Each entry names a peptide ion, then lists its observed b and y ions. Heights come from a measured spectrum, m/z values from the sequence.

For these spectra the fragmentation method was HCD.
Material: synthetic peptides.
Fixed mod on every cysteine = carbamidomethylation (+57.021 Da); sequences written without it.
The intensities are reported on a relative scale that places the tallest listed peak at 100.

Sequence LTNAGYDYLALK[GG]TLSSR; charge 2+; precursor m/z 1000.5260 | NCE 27
175.1190 11 y1
215.1390 9 b2
262.1510 15 y2
329.1819 11 b3
349.1830 27 y3
400.2191 18 b4
457.2405 9 b5
462.2671 16 y4
563.3148 51 y5
620.3038 10 b6
735.3308 18 b7
800.9201 11 y13^2+
805.4526 52 y6
836.4387 12 y14^2+
893.4601 29 y15^2+
898.3941 7 b8
918.5367 54 y7
943.9839 24 y16^2+
989.5738 100 y8
1011.4782 12 b9
1082.5153 10 b10
1102.6578 50 y9
1265.7212 43 y10
1380.7482 65 y11
1437.7373 10 b12
1600.8330 51 y13

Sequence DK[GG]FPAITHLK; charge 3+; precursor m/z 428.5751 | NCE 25
147.1128 7 y1
199.1315 2 y3^2+
249.6554 10 y4^2+
253.1239 4 b3^2+
260.1969 11 y2
301.6503 8 b4^2+
306.1974 11 y5^2+
337.1689 4 b5^2+
358.1721 30 b2
390.2423 100 y7^2+
397.2558 17 y3
463.7766 42 y8^2+
498.3035 84 y4
505.2405 61 b3
512.7642 1 b8^2+
584.8455 2 y9^2+
602.2933 7 b4
611.3875 67 y5
673.3304 46 b5
682.4246 44 y6
779.4774 57 y7
786.4145 4 b6
887.4622 1 b7
926.5458 7 y8

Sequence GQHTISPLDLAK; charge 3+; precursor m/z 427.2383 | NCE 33
147.1128 52 y1
186.0873 4 b2
218.1499 59 y2
223.6341 1 y4^2+
312.6586 7 b6^2+
323.1462 28 b3
328.7025 76 y6^2+
331.2340 46 y3
361.1850 23 b7^2+
372.2185 5 y7^2+
424.1939 45 b4
446.2609 100 y4
537.2780 11 b5
559.3450 74 y5
624.3100 29 b6
656.3978 95 y6
743.4298 15 y7

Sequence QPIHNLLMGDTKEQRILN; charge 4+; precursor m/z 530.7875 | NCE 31
133.0608 11 y1
246.1448 5 y2
295.6559 1 b5^2+
352.1979 2 b6^2+
435.5591 3 y11^3+
450.7667 6 y7^2+
501.2906 36 y8^2+
515.3300 3 y4
558.8040 5 y9^2+
587.3148 61 y10^2+
594.6490 4 y15^3+
632.3438 2 y16^3+
643.3886 10 y5
652.8350 100 y11^2+
664.6947 2 y17^3+
703.3886 1 b6
709.3770 28 y12^2+
765.9191 3 y13^2+
772.4312 17 y6
822.9406 2 y14^2+
900.5261 3 y7
1001.5738 1 y8
1173.6222 2 y10

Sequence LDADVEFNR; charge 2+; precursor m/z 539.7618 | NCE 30
175.1190 6 y1
229.1183 68 b2
289.1619 5 y2
300.1554 10 b3
332.6743 2 y5^2+
415.1823 17 b4
436.2303 27 y3
514.2507 2 b5
565.2729 64 y4
664.3413 62 y5
779.3682 46 y6
850.4053 100 y7
965.4323 66 y8

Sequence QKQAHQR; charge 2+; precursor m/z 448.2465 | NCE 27
175.1190 14 y1
257.1608 2 b2
303.1775 16 y2
320.1697 2 y5^2+
384.2172 14 y6^2+
385.2194 6 b3
440.2365 100 y3
511.2736 33 y4
593.3154 1 b5
639.3322 62 y5
721.3740 1 b6